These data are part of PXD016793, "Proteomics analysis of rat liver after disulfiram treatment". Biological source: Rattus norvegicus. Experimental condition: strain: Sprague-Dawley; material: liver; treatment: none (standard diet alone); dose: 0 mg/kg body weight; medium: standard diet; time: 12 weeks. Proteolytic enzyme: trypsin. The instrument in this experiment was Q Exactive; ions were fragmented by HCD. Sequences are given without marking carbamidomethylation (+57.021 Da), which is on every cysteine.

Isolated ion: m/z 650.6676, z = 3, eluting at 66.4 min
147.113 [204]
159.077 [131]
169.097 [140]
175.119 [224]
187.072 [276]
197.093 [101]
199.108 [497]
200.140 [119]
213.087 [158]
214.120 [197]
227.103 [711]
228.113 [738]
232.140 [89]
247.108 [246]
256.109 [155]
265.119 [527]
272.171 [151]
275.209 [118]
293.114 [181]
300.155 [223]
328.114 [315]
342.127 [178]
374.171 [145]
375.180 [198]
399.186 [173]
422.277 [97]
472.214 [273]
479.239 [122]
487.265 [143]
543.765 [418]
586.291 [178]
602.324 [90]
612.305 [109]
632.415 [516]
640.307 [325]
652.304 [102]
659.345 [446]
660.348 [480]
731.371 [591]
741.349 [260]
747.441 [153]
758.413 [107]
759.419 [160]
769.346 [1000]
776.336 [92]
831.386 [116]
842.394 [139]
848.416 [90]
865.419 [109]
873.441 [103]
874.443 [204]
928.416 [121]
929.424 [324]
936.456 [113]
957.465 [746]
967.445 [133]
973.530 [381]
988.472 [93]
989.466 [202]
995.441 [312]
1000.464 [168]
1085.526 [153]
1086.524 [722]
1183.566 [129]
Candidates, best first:
  EYVAKEEQPEDPLFKK - 90%
Error: +1.4 ppm
Bonds covered: 7 of 15
Source protein: Dehydrogenase/reductase SDR family member 1 (Dhrs1, F7F1T8)
Position in protein: 203-218
Measured neutral mass: 1948.981 Da
Order taken from the database: E1-Y2, V3-Q8, P9-E10, P12-L13
Ion assignments: 147.113 -> y1+; 265.119 -> a2+; 275.209 -> y2+; 293.114 -> b2+; 374.171 -> b3-H2O+; 422.277 -> y3+; 632.415 -> y5+; 747.441 -> y6+; 831.386 -> b7-H2O+; 973.530 -> y8+
Probable second peptide in the scan: VNPDDVGGEALGR (2+, m/z 649.82): 175.119 -> y1+; 214.120 -> b2+; 232.140 -> y2+; 602.324 -> y6+; 659.345 -> y7+; 758.413 -> y8+; 873.441 -> y9+; 988.472 -> y10+; 1085.526 -> y11+